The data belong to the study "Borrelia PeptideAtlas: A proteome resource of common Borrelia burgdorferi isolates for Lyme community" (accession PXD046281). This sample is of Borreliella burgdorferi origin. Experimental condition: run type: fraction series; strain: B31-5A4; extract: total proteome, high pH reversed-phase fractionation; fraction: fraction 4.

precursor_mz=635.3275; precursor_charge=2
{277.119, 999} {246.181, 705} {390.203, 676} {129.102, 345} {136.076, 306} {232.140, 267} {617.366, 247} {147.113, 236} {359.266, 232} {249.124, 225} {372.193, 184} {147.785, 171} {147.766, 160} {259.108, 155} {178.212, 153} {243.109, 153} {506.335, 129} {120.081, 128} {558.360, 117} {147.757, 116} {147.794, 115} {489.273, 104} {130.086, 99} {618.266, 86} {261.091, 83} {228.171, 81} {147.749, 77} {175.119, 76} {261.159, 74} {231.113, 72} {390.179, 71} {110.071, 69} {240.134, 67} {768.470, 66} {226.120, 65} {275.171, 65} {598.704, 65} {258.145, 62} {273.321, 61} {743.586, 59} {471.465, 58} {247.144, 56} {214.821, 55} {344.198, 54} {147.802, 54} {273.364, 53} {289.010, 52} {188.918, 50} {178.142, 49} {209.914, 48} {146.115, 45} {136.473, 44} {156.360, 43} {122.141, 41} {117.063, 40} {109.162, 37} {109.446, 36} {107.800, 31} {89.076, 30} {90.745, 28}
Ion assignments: 147.113 (y1); 246.181 (y2); 359.266 (y3); 261.159 (b2); 390.203 (b3); 129.102 (y1-H2O); 130.086 (y1-NH3); 228.171 (y2-H2O); 372.193 (b3-H2O); 120.081 (Imm-F); 136.076 (Imm-Y)
Likeliest peptide: IFENENYIVK with an M+1 precursor 70% / IFENEN[+0.9840]YIVK 10% / IFEN[+0.9840]ENYIVK 5%